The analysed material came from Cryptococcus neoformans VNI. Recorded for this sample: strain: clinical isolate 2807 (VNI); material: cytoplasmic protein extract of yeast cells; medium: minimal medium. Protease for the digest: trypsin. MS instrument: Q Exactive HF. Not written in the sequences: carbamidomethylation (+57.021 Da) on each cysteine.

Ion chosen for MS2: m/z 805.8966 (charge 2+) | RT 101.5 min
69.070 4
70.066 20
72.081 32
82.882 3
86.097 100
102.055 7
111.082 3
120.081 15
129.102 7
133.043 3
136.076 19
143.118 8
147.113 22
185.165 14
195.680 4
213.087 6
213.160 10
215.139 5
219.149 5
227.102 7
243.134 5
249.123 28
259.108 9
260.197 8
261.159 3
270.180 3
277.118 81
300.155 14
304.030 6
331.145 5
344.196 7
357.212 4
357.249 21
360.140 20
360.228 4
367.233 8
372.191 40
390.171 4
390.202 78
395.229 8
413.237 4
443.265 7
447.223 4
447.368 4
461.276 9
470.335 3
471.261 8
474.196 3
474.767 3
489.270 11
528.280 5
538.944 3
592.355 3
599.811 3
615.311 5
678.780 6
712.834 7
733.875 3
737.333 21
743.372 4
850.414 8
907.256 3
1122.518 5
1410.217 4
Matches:
* EFLVGSGAIGCEMLK | 99%
Mods: only the fixed ones
Error: -3.6 ppm
Cleavages seen: 7 of 14
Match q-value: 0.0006
Protein match: Ubiquitin-activating enzyme E1 1 (CNAG_00136, J9VE11)
Residues: 434-448
Stretches of unproven order: E1-F2, G5-A8, G10-M13
Peak assignments:
72.081: imm(V)
86.097: imm(L/I)
102.055: a1
120.081: imm(F)
129.102: y1-H2O
133.043: imm(C(cam))
147.113: y1
185.165: LV-CO internal
213.160: LV internal
249.123: a2
259.108: b2-H2O
260.197: y2
261.159: FL internal
270.180: LVG internal
277.118: b2
331.145: IGC internal
357.212: LVGS internal
360.228: FLV internal
372.191: b3-H2O
390.202: b3
461.276: a4
471.261: b4-H2O
489.270: b4
528.280: b5-H2O
615.311: b6-H2O
737.333: y6
743.372: b8-H2O
850.414: y7
1122.518: y11